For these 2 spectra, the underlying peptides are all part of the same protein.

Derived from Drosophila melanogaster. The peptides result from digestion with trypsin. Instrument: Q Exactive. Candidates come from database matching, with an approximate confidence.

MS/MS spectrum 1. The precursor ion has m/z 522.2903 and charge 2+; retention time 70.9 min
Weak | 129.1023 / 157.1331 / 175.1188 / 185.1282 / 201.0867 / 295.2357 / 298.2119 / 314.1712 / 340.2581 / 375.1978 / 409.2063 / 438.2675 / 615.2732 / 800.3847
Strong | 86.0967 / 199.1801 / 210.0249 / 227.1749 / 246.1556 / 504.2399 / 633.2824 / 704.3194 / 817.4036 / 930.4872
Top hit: ILLAEEEAR - firm, 99%
Explained peaks:
175.1188: y1
246.1556: y2
375.1978: y3
504.2399: y4
633.2824: y5
704.3194: y6
817.4036: y7
409.2063: y7^2+
930.4872: y8
227.1749: b2
340.2581: b3
615.2732: y5-H2O
199.1801: a2
157.1331: internal-LA-CO
185.1282: internal-LA
201.0867: internal-AE
298.2119: internal-LLA
314.1712: internal-LAE
86.0967: imm L/I

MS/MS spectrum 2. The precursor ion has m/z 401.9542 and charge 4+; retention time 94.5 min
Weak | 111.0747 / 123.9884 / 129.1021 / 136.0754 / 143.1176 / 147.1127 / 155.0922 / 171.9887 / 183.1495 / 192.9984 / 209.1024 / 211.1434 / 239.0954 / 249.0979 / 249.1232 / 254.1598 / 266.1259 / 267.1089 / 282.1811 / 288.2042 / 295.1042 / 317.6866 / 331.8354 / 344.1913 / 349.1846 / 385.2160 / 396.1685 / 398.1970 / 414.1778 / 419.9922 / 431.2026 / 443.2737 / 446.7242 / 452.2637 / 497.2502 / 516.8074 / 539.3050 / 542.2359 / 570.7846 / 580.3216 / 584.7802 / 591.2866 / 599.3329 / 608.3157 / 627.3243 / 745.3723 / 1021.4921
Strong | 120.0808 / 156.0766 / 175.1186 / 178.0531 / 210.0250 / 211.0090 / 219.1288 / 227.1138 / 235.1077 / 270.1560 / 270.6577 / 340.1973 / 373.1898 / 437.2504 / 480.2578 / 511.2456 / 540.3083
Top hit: FEHQPRPEFPIAH - firm, 99%
Explained peaks:
156.0766: y1
227.1138: y2
340.1973: y3
437.2504: y4
219.1288: y4^2+
414.1778: b3
542.2359: b4
398.1970: b6^2+
446.7242: b7^2+
1021.4921: b8
511.2456: b8^2+
584.7802: b9^2+
209.1024: y2-H2O
396.1685: b3-H2O
249.1232: a2
183.1495: internal-PI-CO
211.1434: internal-PI
249.0979: internal-EH-H2O
254.1598: internal-PR
266.1259: internal-HQ
267.1089: internal-EH
282.1811: internal-PIA
480.2578: internal-PRPE
627.3243: internal-PRPEF
120.0808: imm F

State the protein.
IP13321p (Dmel\CG15784, Q9W4C1).

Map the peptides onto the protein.
ILLAEEEAR (72-80), FEHQPRPEFPIAH (473-485).

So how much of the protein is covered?
covered=22; length=554 residues; coverage=4%